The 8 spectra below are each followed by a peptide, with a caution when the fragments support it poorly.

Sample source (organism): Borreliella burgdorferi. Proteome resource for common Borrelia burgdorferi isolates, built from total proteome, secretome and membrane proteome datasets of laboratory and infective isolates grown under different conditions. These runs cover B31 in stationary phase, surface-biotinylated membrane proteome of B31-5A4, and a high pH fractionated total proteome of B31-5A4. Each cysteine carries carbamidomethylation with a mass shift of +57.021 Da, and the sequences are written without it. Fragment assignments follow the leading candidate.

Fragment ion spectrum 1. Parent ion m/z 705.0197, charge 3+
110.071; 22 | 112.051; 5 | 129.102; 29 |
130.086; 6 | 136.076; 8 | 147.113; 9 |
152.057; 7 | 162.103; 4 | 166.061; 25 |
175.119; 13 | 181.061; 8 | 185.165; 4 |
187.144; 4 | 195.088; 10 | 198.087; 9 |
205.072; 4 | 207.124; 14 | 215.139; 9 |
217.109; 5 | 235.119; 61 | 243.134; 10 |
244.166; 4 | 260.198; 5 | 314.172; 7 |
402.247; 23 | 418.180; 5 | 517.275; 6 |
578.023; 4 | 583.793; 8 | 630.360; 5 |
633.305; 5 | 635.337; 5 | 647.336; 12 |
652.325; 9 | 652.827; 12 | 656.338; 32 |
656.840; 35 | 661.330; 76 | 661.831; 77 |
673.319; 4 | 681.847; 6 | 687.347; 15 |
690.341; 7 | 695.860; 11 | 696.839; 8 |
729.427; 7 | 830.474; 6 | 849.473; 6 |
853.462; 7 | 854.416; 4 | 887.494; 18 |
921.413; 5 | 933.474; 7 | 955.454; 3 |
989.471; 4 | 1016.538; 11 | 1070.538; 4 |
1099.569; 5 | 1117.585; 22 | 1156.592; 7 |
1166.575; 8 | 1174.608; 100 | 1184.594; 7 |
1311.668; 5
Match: unidentified
Neutral mass: 2112.037 Da

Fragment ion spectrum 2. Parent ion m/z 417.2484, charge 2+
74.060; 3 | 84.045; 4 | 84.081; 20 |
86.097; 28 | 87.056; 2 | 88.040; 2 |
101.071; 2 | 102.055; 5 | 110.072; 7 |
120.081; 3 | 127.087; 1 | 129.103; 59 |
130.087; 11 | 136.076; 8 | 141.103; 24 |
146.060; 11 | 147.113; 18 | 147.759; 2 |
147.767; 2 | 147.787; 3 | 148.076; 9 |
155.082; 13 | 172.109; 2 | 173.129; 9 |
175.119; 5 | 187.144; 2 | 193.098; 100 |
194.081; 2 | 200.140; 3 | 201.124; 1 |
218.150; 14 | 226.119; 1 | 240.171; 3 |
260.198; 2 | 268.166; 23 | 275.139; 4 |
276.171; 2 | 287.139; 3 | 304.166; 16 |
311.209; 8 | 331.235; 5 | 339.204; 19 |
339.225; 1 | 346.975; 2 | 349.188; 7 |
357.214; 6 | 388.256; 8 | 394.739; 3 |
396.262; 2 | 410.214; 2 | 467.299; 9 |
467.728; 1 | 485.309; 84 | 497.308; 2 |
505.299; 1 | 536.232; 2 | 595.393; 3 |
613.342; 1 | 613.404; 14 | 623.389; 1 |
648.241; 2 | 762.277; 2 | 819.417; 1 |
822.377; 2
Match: unassigned
Neutral mass: 832.482 Da

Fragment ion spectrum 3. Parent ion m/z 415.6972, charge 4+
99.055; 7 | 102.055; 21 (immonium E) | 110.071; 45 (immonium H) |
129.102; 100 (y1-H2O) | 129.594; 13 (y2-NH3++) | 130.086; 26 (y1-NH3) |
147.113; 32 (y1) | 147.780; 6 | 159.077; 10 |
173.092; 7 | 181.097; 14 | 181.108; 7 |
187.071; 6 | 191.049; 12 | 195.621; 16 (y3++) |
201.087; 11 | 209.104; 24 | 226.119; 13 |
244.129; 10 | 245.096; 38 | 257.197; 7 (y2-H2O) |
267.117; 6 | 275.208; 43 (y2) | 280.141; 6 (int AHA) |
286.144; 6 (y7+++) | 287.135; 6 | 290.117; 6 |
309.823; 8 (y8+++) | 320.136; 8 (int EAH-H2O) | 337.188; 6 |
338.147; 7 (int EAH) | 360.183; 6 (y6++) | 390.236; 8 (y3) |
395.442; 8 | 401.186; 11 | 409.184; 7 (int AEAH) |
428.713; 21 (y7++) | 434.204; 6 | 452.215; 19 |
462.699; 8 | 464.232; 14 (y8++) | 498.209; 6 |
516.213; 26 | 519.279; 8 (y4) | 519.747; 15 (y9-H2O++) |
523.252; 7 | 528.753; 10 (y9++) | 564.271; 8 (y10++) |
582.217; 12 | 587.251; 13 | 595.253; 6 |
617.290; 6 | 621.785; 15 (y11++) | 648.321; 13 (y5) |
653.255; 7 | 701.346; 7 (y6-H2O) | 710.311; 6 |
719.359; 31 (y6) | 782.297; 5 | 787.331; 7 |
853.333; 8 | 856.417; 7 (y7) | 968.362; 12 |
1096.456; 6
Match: (+42.01)-M(+15.99)VKDAEAHAEEDKK at M+1
Est. probability: 0.99
Calculated monoisotopic mass: 1657.7618 Da
Bonds covered: 11 of 13
Neutral mass: 1658.760 Da (M+1 peak)

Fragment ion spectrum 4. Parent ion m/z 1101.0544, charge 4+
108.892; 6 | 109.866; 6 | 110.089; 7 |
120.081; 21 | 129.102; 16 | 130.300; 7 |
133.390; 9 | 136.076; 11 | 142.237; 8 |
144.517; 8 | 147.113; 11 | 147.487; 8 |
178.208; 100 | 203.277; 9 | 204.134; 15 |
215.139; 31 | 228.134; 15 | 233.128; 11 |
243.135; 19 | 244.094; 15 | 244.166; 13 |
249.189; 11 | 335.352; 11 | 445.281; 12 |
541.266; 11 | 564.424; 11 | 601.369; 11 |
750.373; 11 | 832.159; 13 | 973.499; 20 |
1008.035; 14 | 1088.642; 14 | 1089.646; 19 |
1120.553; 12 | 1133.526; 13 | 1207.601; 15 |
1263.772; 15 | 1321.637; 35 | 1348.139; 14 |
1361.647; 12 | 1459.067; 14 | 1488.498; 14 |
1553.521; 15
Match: unknown
Neutral mass: 4400.188 Da

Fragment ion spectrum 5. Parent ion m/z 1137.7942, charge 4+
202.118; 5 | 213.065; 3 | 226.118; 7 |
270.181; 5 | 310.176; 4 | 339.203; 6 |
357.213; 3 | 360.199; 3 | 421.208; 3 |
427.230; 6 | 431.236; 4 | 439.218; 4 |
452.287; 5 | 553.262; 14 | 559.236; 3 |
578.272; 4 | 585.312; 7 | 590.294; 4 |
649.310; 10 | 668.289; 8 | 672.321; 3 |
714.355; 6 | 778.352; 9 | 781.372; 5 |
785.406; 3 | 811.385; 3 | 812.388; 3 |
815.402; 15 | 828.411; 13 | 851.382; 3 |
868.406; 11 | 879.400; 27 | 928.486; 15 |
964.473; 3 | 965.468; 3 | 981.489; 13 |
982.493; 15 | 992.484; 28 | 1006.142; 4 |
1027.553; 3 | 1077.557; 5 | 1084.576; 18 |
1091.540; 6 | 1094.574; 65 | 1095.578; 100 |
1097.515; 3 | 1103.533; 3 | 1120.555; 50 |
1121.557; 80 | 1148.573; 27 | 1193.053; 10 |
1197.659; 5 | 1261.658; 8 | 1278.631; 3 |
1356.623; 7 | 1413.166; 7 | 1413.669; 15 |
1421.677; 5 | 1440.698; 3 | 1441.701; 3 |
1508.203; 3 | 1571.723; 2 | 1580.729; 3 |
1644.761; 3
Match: no reliable match
Neutral mass: 4547.148 Da

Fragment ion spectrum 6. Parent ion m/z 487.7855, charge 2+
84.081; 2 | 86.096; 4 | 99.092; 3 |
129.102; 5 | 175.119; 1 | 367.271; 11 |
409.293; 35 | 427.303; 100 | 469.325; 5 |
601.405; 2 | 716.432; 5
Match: not identified
Neutral mass: 973.556 Da

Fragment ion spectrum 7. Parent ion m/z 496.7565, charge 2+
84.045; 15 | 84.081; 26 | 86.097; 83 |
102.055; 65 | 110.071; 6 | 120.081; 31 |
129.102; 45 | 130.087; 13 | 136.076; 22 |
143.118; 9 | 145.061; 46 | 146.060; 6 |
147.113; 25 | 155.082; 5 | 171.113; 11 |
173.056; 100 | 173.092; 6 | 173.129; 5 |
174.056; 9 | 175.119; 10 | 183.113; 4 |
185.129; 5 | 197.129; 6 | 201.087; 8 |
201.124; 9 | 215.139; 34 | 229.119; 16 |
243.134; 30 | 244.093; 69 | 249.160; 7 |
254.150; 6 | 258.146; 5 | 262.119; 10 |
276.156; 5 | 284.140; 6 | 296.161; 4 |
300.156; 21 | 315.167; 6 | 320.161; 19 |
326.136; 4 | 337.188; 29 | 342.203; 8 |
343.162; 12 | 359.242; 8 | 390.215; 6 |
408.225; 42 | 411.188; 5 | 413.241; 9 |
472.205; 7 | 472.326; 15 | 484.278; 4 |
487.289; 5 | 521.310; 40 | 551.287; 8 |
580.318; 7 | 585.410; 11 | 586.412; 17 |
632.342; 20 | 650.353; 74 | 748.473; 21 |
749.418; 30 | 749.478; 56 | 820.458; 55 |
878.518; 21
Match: none found
Neutral mass: 991.498 Da

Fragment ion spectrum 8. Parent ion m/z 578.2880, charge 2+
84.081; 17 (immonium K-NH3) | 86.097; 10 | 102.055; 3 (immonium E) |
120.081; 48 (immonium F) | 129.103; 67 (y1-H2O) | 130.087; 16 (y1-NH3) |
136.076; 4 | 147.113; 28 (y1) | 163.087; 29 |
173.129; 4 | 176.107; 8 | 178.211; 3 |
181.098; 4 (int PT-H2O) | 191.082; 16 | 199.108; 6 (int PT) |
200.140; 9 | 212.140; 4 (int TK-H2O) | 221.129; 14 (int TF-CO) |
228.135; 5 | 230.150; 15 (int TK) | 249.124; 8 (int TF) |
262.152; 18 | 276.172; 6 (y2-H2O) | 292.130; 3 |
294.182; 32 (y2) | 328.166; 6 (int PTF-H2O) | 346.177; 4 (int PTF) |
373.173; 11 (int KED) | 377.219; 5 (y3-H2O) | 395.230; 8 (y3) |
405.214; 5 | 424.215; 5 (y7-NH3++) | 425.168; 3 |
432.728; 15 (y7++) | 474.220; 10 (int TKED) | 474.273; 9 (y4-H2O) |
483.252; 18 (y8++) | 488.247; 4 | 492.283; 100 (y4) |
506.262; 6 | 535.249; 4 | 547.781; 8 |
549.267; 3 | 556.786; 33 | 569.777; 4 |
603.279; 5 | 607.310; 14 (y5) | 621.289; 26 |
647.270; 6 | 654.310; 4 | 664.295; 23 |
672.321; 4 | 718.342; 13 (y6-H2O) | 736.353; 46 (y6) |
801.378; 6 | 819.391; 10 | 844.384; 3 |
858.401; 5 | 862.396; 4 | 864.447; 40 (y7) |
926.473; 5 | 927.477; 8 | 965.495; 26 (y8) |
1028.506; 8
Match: (+42.01)-FTKEDPTFK at M+1
Est. probability: 0.90
Calculated monoisotopic mass: 1153.5655 Da
Bonds covered: 8 of 8
Neutral mass: 1154.561 Da (M+1 peak)